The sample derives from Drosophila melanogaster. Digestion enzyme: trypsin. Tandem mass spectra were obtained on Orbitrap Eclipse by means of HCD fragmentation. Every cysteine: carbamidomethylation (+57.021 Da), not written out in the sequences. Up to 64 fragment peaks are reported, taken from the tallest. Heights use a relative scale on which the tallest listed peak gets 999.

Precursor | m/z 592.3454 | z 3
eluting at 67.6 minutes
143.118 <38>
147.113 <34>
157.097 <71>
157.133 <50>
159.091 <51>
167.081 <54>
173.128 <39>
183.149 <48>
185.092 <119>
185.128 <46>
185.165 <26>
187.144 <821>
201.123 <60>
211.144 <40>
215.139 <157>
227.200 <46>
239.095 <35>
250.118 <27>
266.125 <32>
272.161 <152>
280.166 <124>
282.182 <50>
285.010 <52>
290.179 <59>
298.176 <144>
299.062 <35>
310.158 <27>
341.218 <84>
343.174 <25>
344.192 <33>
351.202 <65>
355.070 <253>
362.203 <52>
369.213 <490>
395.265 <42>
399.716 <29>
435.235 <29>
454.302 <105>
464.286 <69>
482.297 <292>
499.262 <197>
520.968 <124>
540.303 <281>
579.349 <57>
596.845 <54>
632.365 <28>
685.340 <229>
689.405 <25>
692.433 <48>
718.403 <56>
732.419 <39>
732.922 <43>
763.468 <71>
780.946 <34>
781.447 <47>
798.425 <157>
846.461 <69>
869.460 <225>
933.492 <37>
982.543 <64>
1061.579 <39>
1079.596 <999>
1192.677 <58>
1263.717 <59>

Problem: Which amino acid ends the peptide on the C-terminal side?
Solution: Lysine, symbol K.

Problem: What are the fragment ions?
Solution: y1 +K 147.113, y3 +QS 362.203, y4 +H 499.262, y5 +W 685.340, y5 2+ 343.174, y6 +L 798.425, y6 2+ 399.716, y7 +A 869.460, y7 2+ 435.235, y8 +L 982.543, y9 +P 1079.596, y9 2+ 540.303, y10 +I 1192.677, y10 2+ 596.845, y11 +A 1263.717, y11 2+ 632.365, y13 2+ +SL 732.419, y14 2+ +P 780.946, y14 3+ 520.968, b2 +TL 215.139, y3-H2O 344.192, y9-H2O 1061.579, a2 187.144, internal-PS-CO 157.097, internal-LA-CO 157.133, internal-PS-H2O 167.081, internal-SL-CO 173.128, internal-LP-CO 183.149, internal-PS 185.092, internal-LA 185.128, internal-SL 201.123, internal-LP 211.144, internal-HQ 266.125, internal-SLA 272.161, internal-LPS-H2O 280.166, internal-AIP 282.182, internal-LPS 298.176, internal-PSLA 369.213, internal-LAIP 395.265, internal-PSLAI 482.297, internal-PSLAIP 579.349, internal-PLALWH 718.403, imm. W 159.091, y13 2+ M+1 732.922, y14 2+ M+1 781.447

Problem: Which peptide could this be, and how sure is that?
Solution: TLPSLAIPLALWHQSK (0.99)